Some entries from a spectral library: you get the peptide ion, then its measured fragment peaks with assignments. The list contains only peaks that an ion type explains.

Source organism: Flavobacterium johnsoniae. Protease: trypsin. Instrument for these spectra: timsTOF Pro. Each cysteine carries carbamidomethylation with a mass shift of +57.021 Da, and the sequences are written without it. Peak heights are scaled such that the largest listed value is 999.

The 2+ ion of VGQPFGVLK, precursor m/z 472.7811
(845.4882,329) = y8
(828.4637,92) = y8-NH3
(788.4676,63) = y7
(771.4393,95) = y7-NH3
(660.4056,999) = y6
(586.3005,113) = b6
(568.2874,43) = b6-H2O
(563.3508,114) = y5
(514.2983,199) = internal PFGVL
(512.2422,47) = b5-NH3
(416.2841,111) = y4
(401.2161,268) = internal PFGV
(302.1492,155) = internal PFG
ID confidence: 99%

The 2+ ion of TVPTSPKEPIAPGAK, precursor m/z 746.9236
(1492.8347,999) = p
(1292.7197,672) = y13
(1121.6342,25) = b11
(1008.5867,54) = y10 iso1
(1007.5860,48) = y10
(910.5297,15) = y9
(782.4342,22) = y8
(696.3870,25) = y14²⁺
(653.3989,32) = y7
(640.3311,12) = internal PTSPKE
(637.8691,19) = y13-H2O²⁺
(636.3742,12) = y7-NH3
(629.3472,23) = b13-H2O²⁺
(372.2230,100) = y4
(286.1376,19) = internal PTS
(275.1714,15) = y3
ID confidence: 99%